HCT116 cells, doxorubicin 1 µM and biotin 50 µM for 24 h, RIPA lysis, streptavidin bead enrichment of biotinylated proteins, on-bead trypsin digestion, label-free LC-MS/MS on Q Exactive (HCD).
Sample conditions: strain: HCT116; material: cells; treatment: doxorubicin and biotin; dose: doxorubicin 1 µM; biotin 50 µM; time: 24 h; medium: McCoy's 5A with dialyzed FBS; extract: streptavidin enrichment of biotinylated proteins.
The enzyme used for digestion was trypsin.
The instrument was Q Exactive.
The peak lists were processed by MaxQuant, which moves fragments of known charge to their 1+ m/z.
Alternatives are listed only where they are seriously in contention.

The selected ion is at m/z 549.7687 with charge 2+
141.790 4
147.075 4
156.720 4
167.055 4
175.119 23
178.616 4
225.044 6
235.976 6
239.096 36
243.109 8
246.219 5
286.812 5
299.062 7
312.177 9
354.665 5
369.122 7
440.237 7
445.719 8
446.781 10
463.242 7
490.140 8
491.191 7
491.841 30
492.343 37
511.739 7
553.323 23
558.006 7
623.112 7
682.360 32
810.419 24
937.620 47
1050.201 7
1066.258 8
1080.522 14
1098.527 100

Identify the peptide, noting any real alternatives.
SSNQELQHR (99%)

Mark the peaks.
{"a2": 147.08, "y1": 175.12, "y2": 312.18, "y3": 440.24, "y4": 553.32, "y5": 682.36, "y6": 810.42, "precursor": 1098.53}

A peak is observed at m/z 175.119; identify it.
m/z 175.119 is y1: the last residue (R), charge 1+.

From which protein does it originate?
Protein unc-45 homolog A (UNC45A, Q9H3U1), residues 873 to 881.

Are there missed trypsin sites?
No missed cleavages.

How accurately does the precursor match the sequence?
Compared with the calculated m/z (549.7680), the error amounts to +1.3 ppm.